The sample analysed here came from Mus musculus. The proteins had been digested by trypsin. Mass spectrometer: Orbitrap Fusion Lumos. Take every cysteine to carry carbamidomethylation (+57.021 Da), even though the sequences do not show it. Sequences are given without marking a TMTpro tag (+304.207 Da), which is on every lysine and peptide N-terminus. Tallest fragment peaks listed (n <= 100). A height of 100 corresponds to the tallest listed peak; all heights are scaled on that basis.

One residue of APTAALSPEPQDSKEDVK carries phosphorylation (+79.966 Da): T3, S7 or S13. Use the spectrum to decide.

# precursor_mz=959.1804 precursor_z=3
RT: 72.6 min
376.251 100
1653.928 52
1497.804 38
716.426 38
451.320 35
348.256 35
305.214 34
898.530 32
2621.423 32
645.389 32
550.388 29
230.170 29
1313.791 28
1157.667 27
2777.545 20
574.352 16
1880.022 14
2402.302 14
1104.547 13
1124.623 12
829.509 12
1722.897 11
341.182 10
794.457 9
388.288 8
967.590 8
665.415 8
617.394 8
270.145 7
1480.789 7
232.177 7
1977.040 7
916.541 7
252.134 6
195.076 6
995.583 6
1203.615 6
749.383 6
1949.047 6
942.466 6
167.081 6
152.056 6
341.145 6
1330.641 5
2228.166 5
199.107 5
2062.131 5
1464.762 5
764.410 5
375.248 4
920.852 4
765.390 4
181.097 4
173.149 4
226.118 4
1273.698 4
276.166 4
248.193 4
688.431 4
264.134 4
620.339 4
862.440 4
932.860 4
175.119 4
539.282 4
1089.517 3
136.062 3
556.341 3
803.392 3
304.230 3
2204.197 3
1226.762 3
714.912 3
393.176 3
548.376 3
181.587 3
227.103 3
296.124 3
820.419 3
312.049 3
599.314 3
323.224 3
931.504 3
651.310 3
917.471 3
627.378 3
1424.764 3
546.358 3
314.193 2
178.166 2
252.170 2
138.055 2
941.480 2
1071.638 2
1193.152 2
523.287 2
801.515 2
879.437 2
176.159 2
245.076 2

The modification sits at S7, so the peptide is APTAALS(+79.97)PEPQDSKEDVK. The ions b3 at 574.352, b4 at 645.389 and b5 at 716.426 fit S7 and not T3. The ion evidence from y6 at 1313.791, y9 at 1653.928 and y11 at 1880.022 matches a modified S7 and not a modification on S13.

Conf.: 99%
Annotated peaks: {"181.097": "internal PT-H2O", "199.107": "internal PT", "226.118": "internal PQ", "227.103": "internal PE", "245.076": "internal ED", "252.134": "internal PTA-H2O", "270.145": "internal PTA", "305.214": "intact tag", "341.145": "internal PQD", "341.182": "internal PTAA", "348.256": "a1", "376.251": "b1", "451.320": "y1", "546.358": "a3", "550.388": "y2", "556.341": "b3-H2O", "574.352": "b3", "617.394": "a4", "627.378": "b4-H2O", "645.389": "b4", "665.415": "y3", "688.431": "a5", "714.912": "y7^2", "716.426": "b5", "764.410": "internal DSKE", "794.457": "y4", "801.515": "a6", "829.509": "b6", "898.530": "b7-H3PO4", "931.504": "y11-H2O^2", "995.583": "b8-H3PO4", "1124.623": "b9-H3PO4", "1226.762": "y5", "1313.791": "y6", "1464.762": "b12-H3PO4", "1653.928": "y9", "1880.022": "y11", "1949.047": "y12-H3PO4", "2062.131": "y13-H3PO4", "2204.197": "y15-H3PO4", "2228.166": "b16-H3PO4", "2402.302": "y17-H3PO4"}